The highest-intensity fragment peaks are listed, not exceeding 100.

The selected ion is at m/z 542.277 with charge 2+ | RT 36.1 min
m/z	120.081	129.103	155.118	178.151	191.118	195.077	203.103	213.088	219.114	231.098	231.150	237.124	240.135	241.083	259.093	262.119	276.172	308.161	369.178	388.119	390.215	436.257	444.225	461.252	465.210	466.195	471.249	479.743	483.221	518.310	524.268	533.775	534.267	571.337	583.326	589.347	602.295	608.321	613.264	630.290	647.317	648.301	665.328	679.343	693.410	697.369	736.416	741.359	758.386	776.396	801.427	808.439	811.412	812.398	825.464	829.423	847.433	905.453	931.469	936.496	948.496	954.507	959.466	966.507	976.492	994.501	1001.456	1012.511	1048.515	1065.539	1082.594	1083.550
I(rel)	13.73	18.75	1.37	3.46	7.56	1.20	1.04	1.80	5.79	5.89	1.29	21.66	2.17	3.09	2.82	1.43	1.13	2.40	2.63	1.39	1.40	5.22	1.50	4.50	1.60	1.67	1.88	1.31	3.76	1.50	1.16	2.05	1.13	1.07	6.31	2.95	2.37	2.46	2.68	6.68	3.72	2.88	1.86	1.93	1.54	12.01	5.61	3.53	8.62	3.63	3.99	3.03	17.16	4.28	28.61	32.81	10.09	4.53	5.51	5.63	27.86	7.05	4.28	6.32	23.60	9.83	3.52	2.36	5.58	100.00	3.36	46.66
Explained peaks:
1083.550 precursor
829.423 b7-H2O
825.464 y7
976.492 b8-H2O
237.124 y2
120.081 F immonium
697.369 y6
847.433 b7
994.501 b8
758.386 b6-H2O
954.507 y8
630.290 b5-H2O
966.507 a8
583.326 y5
231.098 a2
219.114 y2-H2O
936.496 y8-H2O
436.257 y4
461.252 int(NFKA)
483.221 b4-H2O
776.396 b6
241.083 b2-H2O
808.439 y7-NH3
648.301 b5
259.093 b2
369.178 b3-H2O
308.161 y3
518.310 int(KNFK)
390.215 int(KNF)
Possible peptides:
1. EEKNFKAFA [secure, 99%]
Mods: none | Theoretical neutral mass: 1082.5397 Da | Taxon: Homo sapiens | Neutral mass: 1082.539 Da | Order not shown by the fragments: none

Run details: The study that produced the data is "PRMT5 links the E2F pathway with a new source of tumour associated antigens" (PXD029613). Biological source: Homo sapiens. Sample details: strain: HCT116; material: colon cancer cells. The samples were not digested with a protease. The spectra were recorded on Orbitrap Fusion Lumos.